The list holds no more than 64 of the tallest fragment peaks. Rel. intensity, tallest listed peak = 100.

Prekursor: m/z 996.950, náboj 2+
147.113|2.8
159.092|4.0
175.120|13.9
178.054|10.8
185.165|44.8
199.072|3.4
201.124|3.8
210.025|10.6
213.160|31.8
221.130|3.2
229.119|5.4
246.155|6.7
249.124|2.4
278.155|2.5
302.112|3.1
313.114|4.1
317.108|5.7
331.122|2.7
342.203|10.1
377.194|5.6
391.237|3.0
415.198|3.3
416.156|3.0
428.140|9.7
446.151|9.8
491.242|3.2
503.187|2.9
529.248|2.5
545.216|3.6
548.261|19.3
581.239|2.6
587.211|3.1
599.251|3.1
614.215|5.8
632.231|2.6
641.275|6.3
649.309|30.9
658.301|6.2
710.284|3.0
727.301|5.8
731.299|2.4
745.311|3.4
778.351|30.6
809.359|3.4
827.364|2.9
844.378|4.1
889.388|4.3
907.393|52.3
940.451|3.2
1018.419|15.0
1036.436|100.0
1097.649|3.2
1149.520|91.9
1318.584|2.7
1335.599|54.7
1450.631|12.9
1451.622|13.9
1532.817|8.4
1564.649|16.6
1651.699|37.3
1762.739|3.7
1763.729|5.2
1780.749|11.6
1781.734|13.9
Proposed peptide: IVESNDWLEEETGNMAR (99%)
Calculated monoisotopic mass: 1991.8895 Da | Cleavages seen: 15 of 16 | From protein: Phospholipid-transporting ATPase NEO1 (NEO1, P40527) | Protein positions: 673-689 | Taxon: Saccharomyces cerevisiae | Order not fixed by the main ion series: I1-V2
Ion assignments:
| m/z | ion |
|---|---|
| 159.09 | Imm-W |
| 175.12 | y1 |
| 185.17 | a2 |
| 201.12 | int. VE-CO |
| 213.16 | b2 |
| 229.12 | int. VE |
| 246.16 | y2 |
| 302.11 | int. DW |
| 313.11 | int. ESN-H2O |
| 317.11 | int. SND |
| 331.12 | int. ESN |
| 342.20 | b3 |
| 377.19 | y3 |
| 415.20 | int. DWL |
| 416.16 | int. NDW |
| 446.15 | int. ESND |
| 491.24 | y4 |
| 503.19 | int. SNDW |
| 548.26 | y5 |
| 641.28 | b6-NH3 |
| 649.31 | y6 |
| 658.30 | b6 |
| 778.35 | y7 |
| 827.36 | b7-NH3 |
| 844.38 | b7 |
| 889.39 | y8-H2O |
| 907.39 | y8 |
| 940.45 | b8-NH3 |
| 1018.42 | y9-H2O |
| 1036.44 | y9 |
| 1149.52 | y10 |
| 1318.58 | y11-NH3 |
| 1335.60 | y11 |
| 1450.63 | y12 |
| 1451.62 | y12 isotope |
| 1564.65 | y13 |
| 1651.70 | y14 |
| 1762.74 | y15-H2O |
| 1763.73 | y15-NH3 |
| 1780.75 | y15 |

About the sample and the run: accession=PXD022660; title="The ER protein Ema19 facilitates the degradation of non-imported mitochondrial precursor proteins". Organisms in this study: Chlamydomonas reinhardtii and Saccharomyces cerevisiae. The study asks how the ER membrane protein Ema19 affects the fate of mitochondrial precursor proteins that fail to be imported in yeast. Sample conditions: material: cell lysate; medium: full medium with 2% glucose; extract: GFP-Trap co-immunoprecipitation, on-bead tryptic digest. Enzymatic digestion was performed using trypsin. The data come from Q Exactive HF. Multiply charged fragments may be listed at their singly charged m/z, since the data were charge-deconvoluted.